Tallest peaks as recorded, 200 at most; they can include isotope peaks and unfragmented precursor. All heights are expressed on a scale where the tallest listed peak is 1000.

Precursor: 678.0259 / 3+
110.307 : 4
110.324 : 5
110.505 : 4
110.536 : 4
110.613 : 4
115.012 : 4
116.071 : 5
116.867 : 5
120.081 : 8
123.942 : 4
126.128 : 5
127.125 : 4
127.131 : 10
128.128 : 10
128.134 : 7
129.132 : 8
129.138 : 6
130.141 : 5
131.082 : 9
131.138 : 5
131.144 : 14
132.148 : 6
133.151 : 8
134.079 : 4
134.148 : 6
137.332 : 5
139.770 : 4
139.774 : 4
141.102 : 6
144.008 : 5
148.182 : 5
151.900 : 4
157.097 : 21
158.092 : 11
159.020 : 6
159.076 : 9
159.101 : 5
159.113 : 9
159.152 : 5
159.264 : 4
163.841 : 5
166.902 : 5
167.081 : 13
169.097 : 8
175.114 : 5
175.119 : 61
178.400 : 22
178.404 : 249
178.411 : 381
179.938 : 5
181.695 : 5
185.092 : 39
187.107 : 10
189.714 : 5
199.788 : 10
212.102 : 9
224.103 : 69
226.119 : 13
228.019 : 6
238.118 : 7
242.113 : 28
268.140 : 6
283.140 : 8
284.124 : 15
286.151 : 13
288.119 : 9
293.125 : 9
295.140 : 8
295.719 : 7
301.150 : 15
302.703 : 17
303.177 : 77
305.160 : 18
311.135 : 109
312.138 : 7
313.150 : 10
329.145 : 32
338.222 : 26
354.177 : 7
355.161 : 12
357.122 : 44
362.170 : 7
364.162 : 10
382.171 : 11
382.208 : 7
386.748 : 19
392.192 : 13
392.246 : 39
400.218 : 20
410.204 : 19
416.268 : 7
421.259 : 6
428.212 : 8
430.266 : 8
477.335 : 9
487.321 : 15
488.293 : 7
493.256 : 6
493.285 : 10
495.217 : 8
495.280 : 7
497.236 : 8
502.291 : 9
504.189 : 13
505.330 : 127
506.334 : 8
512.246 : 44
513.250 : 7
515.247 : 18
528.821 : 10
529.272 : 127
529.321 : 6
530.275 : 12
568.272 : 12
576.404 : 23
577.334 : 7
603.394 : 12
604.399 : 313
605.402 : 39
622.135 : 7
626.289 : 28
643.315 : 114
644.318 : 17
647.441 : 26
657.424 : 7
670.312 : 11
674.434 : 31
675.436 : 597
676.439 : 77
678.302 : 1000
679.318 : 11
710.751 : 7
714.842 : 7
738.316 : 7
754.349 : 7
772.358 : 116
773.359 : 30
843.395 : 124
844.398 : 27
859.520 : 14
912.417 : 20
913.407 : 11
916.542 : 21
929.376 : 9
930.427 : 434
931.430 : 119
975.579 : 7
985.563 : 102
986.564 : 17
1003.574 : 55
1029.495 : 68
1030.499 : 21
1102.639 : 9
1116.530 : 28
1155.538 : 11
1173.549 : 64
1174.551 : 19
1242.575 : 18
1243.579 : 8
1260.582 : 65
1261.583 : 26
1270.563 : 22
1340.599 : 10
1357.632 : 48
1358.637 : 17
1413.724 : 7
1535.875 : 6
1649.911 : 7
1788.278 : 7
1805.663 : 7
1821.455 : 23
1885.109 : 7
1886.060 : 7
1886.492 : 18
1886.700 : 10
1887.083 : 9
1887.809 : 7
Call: [+304.2071]-SLVAPSGSVSAENPEQR
Assignment confidence: 99%
Mods: a TMTpro tag on the N-terminus
Calculated monoisotopic mass: 2031.0557 Da
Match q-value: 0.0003
Taxon: Homo sapiens
Precursor neutral mass: 2031.056 Da
Order not shown by the fragments: P14-E15
Matched peaks: 175.119 = y1 | 303.177 = y2 | 529.272 = y4 | 643.315 = y5 | 772.358 = y6 | 843.395 = y7 | 930.427 = y8 | 1029.495 = y9 | 515.247 = y9++ | 1116.530 = y10 | 1173.549 = y11 | 1260.582 = y12 | 1357.632 = y13 | 714.842 = y14++ | 392.246 = b1 | 505.330 = b2 | 604.399 = b3 | 675.436 = b4 | 859.520 = b6 | 916.542 = b7 | 1003.574 = b8 | 1102.639 = b9 | 158.092 = y1-NH3 | 286.151 = y2-NH3 | 512.246 = y4-NH3 | 626.289 = y5-NH3 | 754.349 = y6-H2O | 912.417 = y8-H2O | 913.407 = y8-NH3 | 1155.538 = y11-H2O | 1242.575 = y12-H2O | 1340.599 = y13-NH3 | 670.312 = y13-H2O++ | 487.321 = b2-H2O | 657.424 = b4-H2O | 985.563 = b8-H2O | 477.335 = a2 | 576.404 = a3 | 647.441 = a4 | 975.579 = a8 | 131.082 = internal SA-CO | 141.102 = internal AP-CO | 157.097 = internal PS-CO | 159.076 = internal SA | 159.113 = internal SV-CO | 167.081 = internal PS-H2O | 169.097 = internal AP | 185.092 = internal PS | 187.107 = internal SV | 212.102 = internal NP | 224.103 = internal PSG-H2O | 242.113 = internal PSG | 288.119 = internal SAE | 313.150 = internal APSG | 329.145 = internal PSGS | 355.161 = internal PEQ | 428.212 = internal PSGSV | 126.128 = reporter | 127.125 = reporter | 127.131 = reporter | 128.128 = reporter | 128.134 = reporter | 129.132 = reporter | 129.138 = reporter | 130.141 = reporter | 131.138 = reporter | 131.144 = reporter | 132.148 = reporter | 133.151 = reporter | 134.148 = reporter | 506.334 = b2 isotope | 513.250 = y4-NH3 isotope | 530.275 = y4 isotope | 605.402 = b3 isotope | 644.318 = y5 isotope | 676.439 = b4 isotope | 773.359 = y6 isotope | 844.398 = y7 isotope | 931.430 = y8 isotope | 986.564 = b8-H2O isotope | 1030.499 = y9 isotope | 1174.551 = y11 isotope | 1243.579 = y12-H2O isotope | 1261.583 = y12 isotope | 1358.637 = y13 isotope

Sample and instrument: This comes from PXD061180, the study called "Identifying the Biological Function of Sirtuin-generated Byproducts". In terms of species, the sample is from Homo sapiens. Experimental condition: strain: HCT116; material: cell lysate; extract: soluble fraction after 48-58 °C heat gradient; multiplexed treatments: water control, O-acetyl-ADP-ribose, ADP-ribose, nicotinamide, NAD, AMP (1 mM each). Proteins were cut into peptides with trypsin. Spectra were recorded on Orbitrap Fusion Lumos using HCD fragmentation.